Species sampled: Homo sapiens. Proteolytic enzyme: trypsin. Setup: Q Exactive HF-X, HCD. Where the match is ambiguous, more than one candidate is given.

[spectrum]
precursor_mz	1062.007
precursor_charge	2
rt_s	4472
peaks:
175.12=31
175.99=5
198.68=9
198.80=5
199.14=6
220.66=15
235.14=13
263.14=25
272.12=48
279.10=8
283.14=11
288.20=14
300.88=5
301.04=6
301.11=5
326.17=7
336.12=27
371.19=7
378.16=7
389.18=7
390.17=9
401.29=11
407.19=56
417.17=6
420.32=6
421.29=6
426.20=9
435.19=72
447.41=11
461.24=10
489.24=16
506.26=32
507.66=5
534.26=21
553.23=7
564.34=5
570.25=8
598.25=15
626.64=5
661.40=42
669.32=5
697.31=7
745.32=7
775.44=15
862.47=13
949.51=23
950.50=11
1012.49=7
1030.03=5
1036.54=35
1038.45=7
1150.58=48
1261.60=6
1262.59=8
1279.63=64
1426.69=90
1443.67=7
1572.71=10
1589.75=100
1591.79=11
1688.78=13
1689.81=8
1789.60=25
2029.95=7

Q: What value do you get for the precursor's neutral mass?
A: 2121.999 Da, the result of (m/z minus 1.00728) times 2.

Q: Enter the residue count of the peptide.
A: Residues: 18.

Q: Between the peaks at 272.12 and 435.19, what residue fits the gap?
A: A gap of 163.07 fits tyrosine (Y), residue mass 163.06.

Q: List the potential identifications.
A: VGDYVYFENSSSNPYLIR 99%

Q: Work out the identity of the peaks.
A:
175.12: y1+
235.14: YV-CO internal
263.14: YV internal
272.12: b3+
279.10: DY internal
288.20: y2+
336.12: GDY internal
378.16: DYV internal
401.29: y3+
407.19: a4+
417.17: b4-H2O+
426.20: YVY internal
435.19: b4+
506.26: a5+
534.26: b5+
564.34: y4+
661.40: y5+
669.32: a6+
697.31: b6+
775.44: y6+
862.47: y7+
949.51: y8+
1036.54: y9+
1150.58: y10+
1262.59: y11-NH3+
1279.63: y11+
1426.69: y12+
1572.71: y13-NH3+
1589.75: y13+